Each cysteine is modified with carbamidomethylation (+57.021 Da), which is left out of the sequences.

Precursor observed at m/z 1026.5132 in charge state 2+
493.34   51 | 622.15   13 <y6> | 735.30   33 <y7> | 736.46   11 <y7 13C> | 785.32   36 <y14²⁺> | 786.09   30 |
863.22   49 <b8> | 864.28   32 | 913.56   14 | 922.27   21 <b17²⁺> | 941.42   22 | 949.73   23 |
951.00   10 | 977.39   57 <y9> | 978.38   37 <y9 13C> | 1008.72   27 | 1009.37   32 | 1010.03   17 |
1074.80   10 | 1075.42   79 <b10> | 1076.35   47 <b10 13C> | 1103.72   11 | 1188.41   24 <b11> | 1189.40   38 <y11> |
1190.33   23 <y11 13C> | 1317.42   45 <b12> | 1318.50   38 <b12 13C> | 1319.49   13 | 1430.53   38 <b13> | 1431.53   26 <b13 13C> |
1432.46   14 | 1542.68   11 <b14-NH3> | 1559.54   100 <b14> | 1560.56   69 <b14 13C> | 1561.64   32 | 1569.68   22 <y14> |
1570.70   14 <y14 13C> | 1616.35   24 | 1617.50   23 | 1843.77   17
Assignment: GPNVDMSR(+6)PDIEIEGPEGK(+6) (0.99)
Elemental formula: C73[13C]12H138N24O32S
Theoretical neutral mass: 2051.0032 Da
Error: +4.2 ppm
Explained intensity: 67%
Backbone bonds with an ion: 8 of 18
From protein: AHNAK nucleoprotein (Ahnak, E9Q616)
Measured neutral mass: 2051.012 Da

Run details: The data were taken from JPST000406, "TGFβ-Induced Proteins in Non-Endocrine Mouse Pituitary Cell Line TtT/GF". Species sampled: Mus musculus. The sample: strain: TtT/GF; material: cultured cells; silac mix: vehicle (light) and SB431542 TGFβ receptor I inhibitor (heavy); fraction: fraction 2. For digestion, trypsin was used. Instrument: LTQ Orbitrap. Fragments were measured at unit resolution, so match them within 0.5 m/z.